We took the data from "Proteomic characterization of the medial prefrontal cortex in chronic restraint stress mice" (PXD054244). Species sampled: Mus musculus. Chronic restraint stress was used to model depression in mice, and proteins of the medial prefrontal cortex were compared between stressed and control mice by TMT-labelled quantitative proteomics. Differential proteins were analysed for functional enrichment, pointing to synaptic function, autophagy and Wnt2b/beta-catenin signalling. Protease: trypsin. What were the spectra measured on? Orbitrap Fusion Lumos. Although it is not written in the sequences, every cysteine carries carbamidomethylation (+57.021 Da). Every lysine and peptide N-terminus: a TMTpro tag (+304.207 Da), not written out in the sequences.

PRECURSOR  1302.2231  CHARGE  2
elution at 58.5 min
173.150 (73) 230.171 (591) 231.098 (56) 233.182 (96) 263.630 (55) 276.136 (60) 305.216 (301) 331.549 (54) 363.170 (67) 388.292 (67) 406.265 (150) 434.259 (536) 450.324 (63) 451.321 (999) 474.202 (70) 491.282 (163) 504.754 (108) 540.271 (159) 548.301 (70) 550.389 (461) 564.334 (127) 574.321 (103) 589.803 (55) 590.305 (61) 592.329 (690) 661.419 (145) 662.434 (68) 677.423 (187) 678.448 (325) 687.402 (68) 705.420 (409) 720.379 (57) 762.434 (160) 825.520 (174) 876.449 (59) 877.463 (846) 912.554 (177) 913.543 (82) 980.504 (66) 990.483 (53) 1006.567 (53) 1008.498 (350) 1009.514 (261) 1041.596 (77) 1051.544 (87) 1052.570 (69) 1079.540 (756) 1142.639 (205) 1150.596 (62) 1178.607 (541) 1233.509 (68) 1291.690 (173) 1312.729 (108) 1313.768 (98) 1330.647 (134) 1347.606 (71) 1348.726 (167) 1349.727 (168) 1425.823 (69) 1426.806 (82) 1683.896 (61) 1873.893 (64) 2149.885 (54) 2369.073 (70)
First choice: EGTIGDMAVLGITESFQVK
How sure: 0.99
Modifications: only the fixed ones; Theoretical neutral mass: 2602.4173 Da; Precursor error: +5.5 ppm; Intensity explained: 74%; Backbone bonds with an ion: 18 of 18; From protein: T-complex protein 1 subunit beta (Cct2, P80314); Observed mass: 2602.432 Da; Order not shown by the fragments: none
Fragment assignments: y1 at 451.32; b6 at 877.46; b8 at 1079.54; b3 at 592.33; b9 at 1178.61; b1 at 434.26; y2 at 550.39; b4 at 705.42; b7 at 1008.50; y3 at 678.45; cleaved tag at 305.22; y7 at 1142.64; y5 at 912.55; y4 at 825.52; b10 at 1291.69; b11 M+1 at 1349.73; b11 at 1348.73; b2 at 491.28; b5 at 762.43; a1 at 406.27; y3-NH3 at 661.42; a3 at 564.33; y9 at 1312.73; b3-H2O at 574.32; a8 at 1051.54; y6 at 1041.60; y10 at 1425.82; b4-H2O at 687.40; SFQ internal at 363.17; a7 at 980.50; FQ internal at 276.14; TE internal at 231.10; b7-H2O at 990.48; y16++ at 1006.57